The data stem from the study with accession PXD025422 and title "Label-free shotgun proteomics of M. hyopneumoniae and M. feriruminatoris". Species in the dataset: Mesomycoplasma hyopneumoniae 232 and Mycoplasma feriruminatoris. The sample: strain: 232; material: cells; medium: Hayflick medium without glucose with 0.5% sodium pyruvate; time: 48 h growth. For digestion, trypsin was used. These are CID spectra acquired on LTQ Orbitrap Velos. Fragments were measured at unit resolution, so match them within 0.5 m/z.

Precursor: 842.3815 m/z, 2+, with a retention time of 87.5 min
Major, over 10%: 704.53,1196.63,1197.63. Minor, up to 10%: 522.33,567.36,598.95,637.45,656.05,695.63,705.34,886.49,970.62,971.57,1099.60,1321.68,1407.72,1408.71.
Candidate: FEPNPEEGFDFIDK
Confidence: very high
Calculated monoisotopic mass: 1682.7464 Da; Precursor mass error: +1.2 ppm; Share of listed intensity explained: 95%; Protein's organism: Mesomycoplasma hyopneumoniae
Fragment matches: 522.33 y4, 637.45 y5, 970.62 y8, 1099.60 y9, 1196.63 y10, 598.95 y10^2+, 1407.72 y12, 704.53 y12^2+, 567.36 b5-H2O, 971.57 y8 isotope, 1197.63 y10 isotope, 1408.71 y12 isotope